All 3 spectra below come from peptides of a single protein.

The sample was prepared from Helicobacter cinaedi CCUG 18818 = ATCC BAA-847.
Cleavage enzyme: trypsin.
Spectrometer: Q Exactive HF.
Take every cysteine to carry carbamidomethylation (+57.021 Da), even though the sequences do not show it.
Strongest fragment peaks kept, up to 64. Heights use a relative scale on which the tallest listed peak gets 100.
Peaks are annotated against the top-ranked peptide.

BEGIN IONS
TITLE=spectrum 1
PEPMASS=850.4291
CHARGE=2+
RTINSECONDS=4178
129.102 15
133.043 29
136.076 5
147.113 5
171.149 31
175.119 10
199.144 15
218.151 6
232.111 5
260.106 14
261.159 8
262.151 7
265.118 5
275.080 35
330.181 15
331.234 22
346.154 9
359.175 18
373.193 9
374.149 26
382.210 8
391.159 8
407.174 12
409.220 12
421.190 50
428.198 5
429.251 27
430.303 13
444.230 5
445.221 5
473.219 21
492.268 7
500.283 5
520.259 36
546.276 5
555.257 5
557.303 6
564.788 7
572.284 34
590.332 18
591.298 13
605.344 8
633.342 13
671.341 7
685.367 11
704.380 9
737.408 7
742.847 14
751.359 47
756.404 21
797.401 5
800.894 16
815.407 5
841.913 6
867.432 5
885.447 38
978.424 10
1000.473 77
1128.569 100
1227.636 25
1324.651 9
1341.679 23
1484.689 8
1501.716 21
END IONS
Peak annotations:
y1 +R: 175.12
y2 +S: 262.15
y3 +F: 409.22
y5 +IY: 685.37
y6 +A: 756.40
y7 +E: 885.45
y8 +D: 1000.47
y10 +VK: 1227.64
y11 +N: 1341.68
y11++: 671.34
y12 +C: 1501.72
y12++: 751.36
y13++ +V: 800.89
b2 +VV: 199.14
b3 +C: 359.18
b4 +N: 473.22
b5 +V: 572.28
b7 +KD: 815.41
b10 +EAI: 1128.57
b10++: 564.79
y7-H2O: 867.43
y11-NH3: 1324.65
y12-NH3: 1484.69
y12-NH3++: 742.85
b5-NH3: 555.26
b7-H2O: 797.40
a2: 171.15
a4: 445.22
prec-NH3++: 841.91
int VC-CO: 232.11
int VC: 260.11
int CN: 275.08
int VCN: 374.15
C(cam) immonium: 133.04
Y immonium: 136.08
Candidates, best first: {"VVCNVKDEAIYFSR": "99%"}

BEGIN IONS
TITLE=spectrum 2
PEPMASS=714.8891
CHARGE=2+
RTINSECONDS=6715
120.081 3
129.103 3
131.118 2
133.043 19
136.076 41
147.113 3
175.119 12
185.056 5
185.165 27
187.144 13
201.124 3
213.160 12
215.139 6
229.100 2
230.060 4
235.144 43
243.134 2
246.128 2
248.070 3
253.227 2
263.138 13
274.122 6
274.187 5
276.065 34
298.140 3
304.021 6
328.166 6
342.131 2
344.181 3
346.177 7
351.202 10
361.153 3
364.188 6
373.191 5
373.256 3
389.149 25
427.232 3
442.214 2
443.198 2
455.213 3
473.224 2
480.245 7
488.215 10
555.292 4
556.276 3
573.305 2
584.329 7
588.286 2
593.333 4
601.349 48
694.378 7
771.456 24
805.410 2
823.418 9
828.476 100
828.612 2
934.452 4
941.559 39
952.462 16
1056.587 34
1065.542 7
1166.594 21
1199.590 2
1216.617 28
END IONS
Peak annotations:
y1 +R: 175.12
y2 +V: 274.19
y3 +V: 373.26
y5 +PM: 601.35
y7 +GL: 771.46
y8 +G: 828.48
y9 +L: 941.56
y10 +D: 1056.59
y11 +C: 1216.62
b2 +VL: 213.16
b3 +C: 373.19
b4 +D: 488.22
y11-NH3: 1199.59
a2: 185.17
int PM: 229.10
int LC-CO: 246.13
int CD-CO: 248.07
int LC: 274.12
int CD: 276.07
int PMV: 328.17
int LCD: 389.15
C(cam) immonium: 133.04
Candidates, best first: {"VLCDLGGLPMVVR": "99%"}
Another precursor seems to contribute: YVTLEETLEGFK (2+, m/z 714.87): y1 147.11, b2 263.14, y3 351.20, b3 364.19, y4 480.25, y5 593.33, y6 694.38, y7 823.42, y8 952.46, y9 1065.54, y10 1166.59

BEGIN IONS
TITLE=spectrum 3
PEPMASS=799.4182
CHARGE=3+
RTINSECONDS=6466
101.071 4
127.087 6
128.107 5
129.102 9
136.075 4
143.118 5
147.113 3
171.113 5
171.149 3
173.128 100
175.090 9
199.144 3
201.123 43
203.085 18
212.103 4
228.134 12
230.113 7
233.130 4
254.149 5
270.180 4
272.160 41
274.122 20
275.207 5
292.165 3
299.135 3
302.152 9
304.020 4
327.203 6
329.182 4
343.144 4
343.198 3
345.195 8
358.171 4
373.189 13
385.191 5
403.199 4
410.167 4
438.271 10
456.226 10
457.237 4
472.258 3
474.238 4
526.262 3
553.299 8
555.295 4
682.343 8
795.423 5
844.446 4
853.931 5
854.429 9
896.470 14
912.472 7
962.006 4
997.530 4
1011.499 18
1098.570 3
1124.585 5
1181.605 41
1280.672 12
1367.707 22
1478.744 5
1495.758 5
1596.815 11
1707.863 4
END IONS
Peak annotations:
y1 +K: 147.11
y2 +K: 275.21
y3 +Y: 438.27
y4 +D: 553.30
y5 +E: 682.34
y6 +L: 795.42
y7 +T: 896.47
y8 +D: 1011.50
y9 +I: 1124.59
y10 +G: 1181.61
y11 +V: 1280.67
y12 +S: 1367.71
y13 +Q: 1495.76
y14 +T: 1596.82
y16++ +VQ: 912.47
y17++ +V: 962.01
y18++ +A: 997.53
y20++ +AM: 1098.57
b2 +SI: 201.12
b3 +A: 272.16
b4 +M: 403.20
b5 +A: 474.24
y1-H2O: 129.10
y13-NH3: 1478.74
y15-H2O++: 853.93
y15-NH3++: 854.43
b3-H2O: 254.15
b4-H2O: 385.19
b5-H2O: 456.23
b6-H2O: 555.30
a2: 173.13
int AV-CO: 143.12
int AV: 171.11
int VV-CO: 171.15
int AM-CO: 175.09
int VV: 199.14
int AM: 203.09
int QT-H2O: 212.10
int VQ: 228.13
int QT: 230.11
int AVV: 270.18
int AMA: 274.12
int YK: 292.17
int MAV: 302.15
int VVQ: 327.20
int VQT: 329.18
int QTQ: 358.17
int AMAV: 373.19
int VQTQ: 457.24
Q immonium: 101.07
Y immonium: 136.08
Candidates, best first: {"SIAMAVVQTQSVGIDTLEDYKK": "99%"}

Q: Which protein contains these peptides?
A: 3-deoxy-D-manno-octulosonate cytidylyltransferase (kdsB, A0AAI8QH08).

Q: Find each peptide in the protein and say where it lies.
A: VLCDLGGLPMVVR (17-29), VVCNVKDEAIYFSR (138-151), SIAMAVVQTQSVGIDTLEDYKK (212-233).

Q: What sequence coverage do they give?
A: 49 out of 242 residues (20%).